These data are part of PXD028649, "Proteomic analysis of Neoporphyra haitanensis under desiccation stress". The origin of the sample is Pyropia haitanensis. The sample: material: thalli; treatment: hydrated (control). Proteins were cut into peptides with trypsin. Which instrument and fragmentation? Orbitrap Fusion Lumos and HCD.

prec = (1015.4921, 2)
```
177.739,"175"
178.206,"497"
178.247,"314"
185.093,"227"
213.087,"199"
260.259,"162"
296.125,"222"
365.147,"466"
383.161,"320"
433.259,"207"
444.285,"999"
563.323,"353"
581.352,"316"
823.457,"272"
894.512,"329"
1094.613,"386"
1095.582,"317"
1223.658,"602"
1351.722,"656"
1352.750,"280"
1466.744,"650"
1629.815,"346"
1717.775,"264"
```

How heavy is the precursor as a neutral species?
2028.970 Da; that is (m/z − 1.00728) times 2.

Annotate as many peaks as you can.
y4 at 444.285, y5 +H at 581.352, y7 +EL at 823.457, y8 +A at 894.512, y10 +SI at 1094.613, y11 +E at 1223.658, y13 +GA at 1351.722, y14 +D at 1466.744, y15 +Y at 1629.815, b2 +DP at 213.087, y5-H2O at 563.323, b3-H2O at 296.125, b4-H2O at 383.161, a2 at 185.093

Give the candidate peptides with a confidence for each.
DPTSYDGAESIAELHPSIK
Certainty: 0.99

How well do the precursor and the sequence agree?
The calculated m/z equals 1015.4893; accordingly, the error equals +2.8 ppm.

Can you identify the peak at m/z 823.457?
The peak at m/z 823.457 is assigned to y7, which represents the last 7 residues (ELHPSIK), charge 1+.

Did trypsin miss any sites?
None.

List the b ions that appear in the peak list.
b2.